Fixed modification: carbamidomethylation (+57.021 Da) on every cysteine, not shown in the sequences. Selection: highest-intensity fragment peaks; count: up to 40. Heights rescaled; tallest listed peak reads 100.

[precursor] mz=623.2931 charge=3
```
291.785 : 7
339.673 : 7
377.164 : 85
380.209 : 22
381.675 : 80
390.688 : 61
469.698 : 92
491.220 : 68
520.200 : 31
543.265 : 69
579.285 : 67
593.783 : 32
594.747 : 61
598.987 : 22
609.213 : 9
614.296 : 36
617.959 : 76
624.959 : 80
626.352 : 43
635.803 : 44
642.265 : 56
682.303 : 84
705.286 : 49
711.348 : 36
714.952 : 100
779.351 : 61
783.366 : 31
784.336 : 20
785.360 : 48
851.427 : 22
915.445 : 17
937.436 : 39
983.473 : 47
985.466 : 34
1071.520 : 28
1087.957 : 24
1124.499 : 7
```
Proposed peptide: LHQGTSSSSSLTSTSMEK
Conf.: 60%
Identified fragments:
682.303 → y6
783.366 → y7
983.473 → y9
711.348 → b7
543.265 → b11^2
593.783 → b12^2
390.688 → b8-H2O^2
377.164 → TSTS internal

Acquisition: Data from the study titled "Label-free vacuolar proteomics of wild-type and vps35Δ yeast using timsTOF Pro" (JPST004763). Species: Saccharomyces cerevisiae. Experimental condition: strain: BY4741; material: isolated vacuoles; genotype: vps35 deletion; time: stationary phase. The digest was prepared with trypsin. For these measurements the instrument was timsTOF Pro.